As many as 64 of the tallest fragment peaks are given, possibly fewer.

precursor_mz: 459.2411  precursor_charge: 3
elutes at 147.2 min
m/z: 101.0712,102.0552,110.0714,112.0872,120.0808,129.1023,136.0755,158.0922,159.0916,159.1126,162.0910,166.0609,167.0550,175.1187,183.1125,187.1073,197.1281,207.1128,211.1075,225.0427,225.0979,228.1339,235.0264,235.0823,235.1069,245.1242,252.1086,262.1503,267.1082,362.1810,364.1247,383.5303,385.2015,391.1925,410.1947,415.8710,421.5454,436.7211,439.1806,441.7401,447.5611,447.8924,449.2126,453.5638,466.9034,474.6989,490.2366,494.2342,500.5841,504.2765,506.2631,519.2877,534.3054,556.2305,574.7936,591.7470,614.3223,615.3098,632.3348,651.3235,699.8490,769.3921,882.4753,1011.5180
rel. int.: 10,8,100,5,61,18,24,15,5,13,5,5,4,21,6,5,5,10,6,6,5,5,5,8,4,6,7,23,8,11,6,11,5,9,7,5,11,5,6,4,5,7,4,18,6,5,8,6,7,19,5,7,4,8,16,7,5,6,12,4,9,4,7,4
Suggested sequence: LNHELHQLESR
Reliability: 99%
Mods: none | Calculated mass: 1374.7004 Da | Error: +0.8 ppm | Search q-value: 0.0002 | Measured neutral mass: 1374.701 Da | Order not fixed by the main ion series: none
Peak annotations: Q immonium 101.0712; E immonium 102.0552; H immonium 110.0714; R-NH3 immonium 112.0872; y1-NH3+ 158.0922; y1+ 175.1187; b2-NH3+ 211.1075; b2+ 228.1339; y2-NH3+ 245.1242; internal NH 252.1086; y2+ 262.1503; internal HE 267.1082; y9+++ 383.5303; y6++ 385.2015; y3+ 391.1925; y10+++ 421.5454; b7++ 436.7211; y7++ 441.7401; parent-NH3+++ 453.5638; b4+ 494.2342; y4+ 504.2765; y8++ 506.2631; y9++ 574.7936; y5-H2O+ 614.3223; y5-NH3+ 615.3098; y5+ 632.3348; y6+ 769.3921; y7+ 882.4753; y8+ 1011.5180

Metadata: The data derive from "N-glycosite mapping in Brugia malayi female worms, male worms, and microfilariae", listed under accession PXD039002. Species sampled: Brugia malayi. The proteins were cleaved with trypsin. Instrument | Q Exactive.